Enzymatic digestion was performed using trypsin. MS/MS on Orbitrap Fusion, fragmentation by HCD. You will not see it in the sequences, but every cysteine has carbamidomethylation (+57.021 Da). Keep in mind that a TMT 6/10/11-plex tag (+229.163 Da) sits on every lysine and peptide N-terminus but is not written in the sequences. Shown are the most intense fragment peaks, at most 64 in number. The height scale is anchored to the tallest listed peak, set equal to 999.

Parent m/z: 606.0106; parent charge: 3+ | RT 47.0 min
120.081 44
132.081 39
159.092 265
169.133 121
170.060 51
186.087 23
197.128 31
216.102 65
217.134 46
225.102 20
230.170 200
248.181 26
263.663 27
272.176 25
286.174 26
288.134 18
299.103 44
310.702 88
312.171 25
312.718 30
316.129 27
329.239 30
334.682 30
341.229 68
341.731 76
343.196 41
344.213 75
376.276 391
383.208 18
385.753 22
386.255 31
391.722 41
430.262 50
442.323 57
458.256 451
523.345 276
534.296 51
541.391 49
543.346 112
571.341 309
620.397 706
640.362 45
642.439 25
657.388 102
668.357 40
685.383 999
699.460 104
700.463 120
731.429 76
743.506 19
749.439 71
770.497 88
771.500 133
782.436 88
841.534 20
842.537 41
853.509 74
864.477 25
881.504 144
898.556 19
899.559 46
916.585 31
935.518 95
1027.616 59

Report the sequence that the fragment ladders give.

Precursor m/z 606.0106, charge 3+, neutral mass 1815.010 Da.

y-ion ladder, read starting at the C-terminus, from H2O plus a proton (19.018):
y1 376.276: +357.258 = K(+229.16)
y2 523.345: +147.069 = F
y3 620.397: +97.052 = P
y4 749.439: +129.042 = E
y5 935.518: +186.079 = W
Difference between MH+ and the last y ion: 880.50 = a gap of unknown composition

b-ion ladder, read starting at the N-terminus, from a single proton (1.007):
b1 344.213: +343.206 = N with the terminal +229.16
b2 458.256: +114.043 = N
b3 571.341: +113.085 = L/I
b4 685.383: +114.042 = N
b5 782.436: +97.053 = P
b6 881.504: +99.068 = V

The sequence assigned to this spectrum is NNLNPVWEPFK, and its computed mass is 1815.008 Da. The ladders do not distinguish L from I.

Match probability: 99%
Marked peaks: 120.081: Imm-F; 159.092: Imm-W; 169.133: int PV-28; 197.128: int PV; 230.170: intact tag; 288.134: int WE-28; 310.702: y3^2; 316.129: int WE; 344.213: b1; 376.276: y1; 383.208: int PVW; 430.262: a2; 458.256: b2; 523.345: y2; 543.346: a3; 571.341: b3; 620.397: y3; 657.388: a4; 668.357: b4-17; 685.383: b4; 731.429: y4-18; 749.439: y4; 782.436: b5; 853.509: a6; 864.477: b6-17; 881.504: b6; 935.518: y5